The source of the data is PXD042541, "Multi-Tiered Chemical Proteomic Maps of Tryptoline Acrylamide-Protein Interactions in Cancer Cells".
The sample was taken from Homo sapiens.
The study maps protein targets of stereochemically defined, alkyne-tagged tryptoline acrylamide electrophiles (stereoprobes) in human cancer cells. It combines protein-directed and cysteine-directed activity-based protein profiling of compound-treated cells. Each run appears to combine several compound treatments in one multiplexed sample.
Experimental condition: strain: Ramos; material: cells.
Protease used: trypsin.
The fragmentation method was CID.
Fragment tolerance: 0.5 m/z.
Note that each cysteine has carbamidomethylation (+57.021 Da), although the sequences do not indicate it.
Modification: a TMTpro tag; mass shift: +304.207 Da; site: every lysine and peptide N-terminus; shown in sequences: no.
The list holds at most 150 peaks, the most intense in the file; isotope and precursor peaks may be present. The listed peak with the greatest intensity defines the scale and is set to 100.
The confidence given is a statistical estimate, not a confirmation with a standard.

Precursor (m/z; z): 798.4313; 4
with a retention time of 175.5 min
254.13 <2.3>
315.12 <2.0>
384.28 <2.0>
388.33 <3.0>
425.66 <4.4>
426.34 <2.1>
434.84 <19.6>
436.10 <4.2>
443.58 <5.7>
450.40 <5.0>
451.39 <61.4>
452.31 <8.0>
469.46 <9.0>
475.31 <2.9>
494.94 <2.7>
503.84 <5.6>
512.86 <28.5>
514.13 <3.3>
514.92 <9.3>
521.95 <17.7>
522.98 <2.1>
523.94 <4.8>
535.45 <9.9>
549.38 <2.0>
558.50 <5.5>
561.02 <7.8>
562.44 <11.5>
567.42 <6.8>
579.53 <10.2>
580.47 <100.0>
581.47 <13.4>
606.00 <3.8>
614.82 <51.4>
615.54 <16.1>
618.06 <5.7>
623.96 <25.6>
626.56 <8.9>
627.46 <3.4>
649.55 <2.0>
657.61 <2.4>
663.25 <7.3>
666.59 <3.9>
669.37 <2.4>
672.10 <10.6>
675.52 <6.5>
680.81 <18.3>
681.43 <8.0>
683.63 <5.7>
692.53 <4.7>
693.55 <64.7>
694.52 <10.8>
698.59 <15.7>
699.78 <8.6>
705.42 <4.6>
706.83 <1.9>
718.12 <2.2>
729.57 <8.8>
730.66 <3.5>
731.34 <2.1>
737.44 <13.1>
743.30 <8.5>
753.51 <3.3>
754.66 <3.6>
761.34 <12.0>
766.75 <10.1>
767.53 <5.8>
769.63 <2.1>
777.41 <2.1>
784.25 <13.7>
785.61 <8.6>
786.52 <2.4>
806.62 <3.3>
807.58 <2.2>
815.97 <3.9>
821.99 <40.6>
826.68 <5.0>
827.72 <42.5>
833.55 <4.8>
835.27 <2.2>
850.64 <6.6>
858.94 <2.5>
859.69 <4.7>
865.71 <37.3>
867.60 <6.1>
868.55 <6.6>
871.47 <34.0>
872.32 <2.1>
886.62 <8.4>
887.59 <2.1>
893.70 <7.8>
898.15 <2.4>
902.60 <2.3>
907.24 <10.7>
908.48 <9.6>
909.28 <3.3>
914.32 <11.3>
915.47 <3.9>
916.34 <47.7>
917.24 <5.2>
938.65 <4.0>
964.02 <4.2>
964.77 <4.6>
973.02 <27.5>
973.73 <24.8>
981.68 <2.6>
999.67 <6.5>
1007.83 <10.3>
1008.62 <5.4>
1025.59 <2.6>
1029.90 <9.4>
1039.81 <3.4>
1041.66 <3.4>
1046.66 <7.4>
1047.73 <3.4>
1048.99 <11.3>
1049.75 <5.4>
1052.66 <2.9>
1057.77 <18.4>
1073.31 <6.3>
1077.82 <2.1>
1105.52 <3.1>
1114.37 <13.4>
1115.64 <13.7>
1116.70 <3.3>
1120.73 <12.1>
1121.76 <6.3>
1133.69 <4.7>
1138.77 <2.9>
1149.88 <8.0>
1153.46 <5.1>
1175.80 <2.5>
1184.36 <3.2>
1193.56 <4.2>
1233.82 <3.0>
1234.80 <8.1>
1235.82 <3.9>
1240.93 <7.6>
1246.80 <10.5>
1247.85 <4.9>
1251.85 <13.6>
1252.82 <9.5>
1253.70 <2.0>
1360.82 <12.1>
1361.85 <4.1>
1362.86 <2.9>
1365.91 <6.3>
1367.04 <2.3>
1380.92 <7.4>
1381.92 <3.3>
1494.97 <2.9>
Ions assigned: 451.39 (y1); 452.31 (y1 isotope); 535.45 (b2); 562.44 (y2-H2O); 580.47 (y2); 581.47 (y2 isotope); 693.55 (y3); 694.52 (y3 isotope); 698.59 (b3); 699.78 (b3 isotope); 729.57 (b10^2+); 785.61 (b4); 786.52 (b4 isotope); 806.62 (y4); 807.58 (y4 isotope); 886.62 (b5); 887.59 (b5 isotope); 893.70 (y5); 916.34 (y14^2+); 1029.90 (y16^2+); 1046.66 (b6); 1047.73 (b6 isotope); 1057.77 (b16^2+); 1077.82 (y7); 1114.37 (b17^2+); 1115.64 (b7-H2O); 1116.70 (b7-H2O isotope); 1133.69 (b7); 1149.88 (b18^2+); 1246.80 (b8); 1360.82 (b9); 1361.85 (b9 isotope)
ID: MVYSTCSLNPIEDEAVIASLLEK (0.99)
Formula: C128[13C]14H234N28[15N]4O45S2 | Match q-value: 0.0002 | Protein match: RNA cytosine C(5)-methyltransferase NSUN2 (NSUN2, Q08J23) | Location: 316-338 | Species: Homo sapiens | Neutral mass: 3189.696 Da | Residues the ladder does not order: M1-V2, I11-V16